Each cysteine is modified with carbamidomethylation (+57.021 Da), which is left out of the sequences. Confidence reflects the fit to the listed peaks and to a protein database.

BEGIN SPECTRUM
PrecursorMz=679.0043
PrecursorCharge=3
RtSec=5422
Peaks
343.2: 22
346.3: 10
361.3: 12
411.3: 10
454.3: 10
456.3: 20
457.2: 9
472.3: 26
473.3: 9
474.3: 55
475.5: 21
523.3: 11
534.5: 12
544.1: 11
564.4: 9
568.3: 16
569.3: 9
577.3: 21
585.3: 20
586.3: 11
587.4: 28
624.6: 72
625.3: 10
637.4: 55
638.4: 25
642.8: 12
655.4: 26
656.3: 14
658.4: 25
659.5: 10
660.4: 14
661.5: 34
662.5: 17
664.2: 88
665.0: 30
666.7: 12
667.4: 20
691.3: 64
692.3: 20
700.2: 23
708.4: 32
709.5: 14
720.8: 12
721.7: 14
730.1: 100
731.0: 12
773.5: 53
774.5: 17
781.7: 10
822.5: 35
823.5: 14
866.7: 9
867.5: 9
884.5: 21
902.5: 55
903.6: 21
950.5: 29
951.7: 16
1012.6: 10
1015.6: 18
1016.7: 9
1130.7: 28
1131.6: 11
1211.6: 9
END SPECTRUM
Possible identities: none found
Precursor neutral mass: 2033.991 Da

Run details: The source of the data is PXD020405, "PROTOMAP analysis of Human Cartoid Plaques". The origin of the sample is Homo sapiens. Recorded for this sample: material: carotid atherosclerotic plaque tissue; clinical group: carotid atherosclerosis; method: SDS-PAGE in-gel tryptic digest, label-free LC-MS/MS; fraction: gel band 2. Digest: trypsin. Dissociation method: CID. Expect fragment mass errors of up to 0.5 m/z.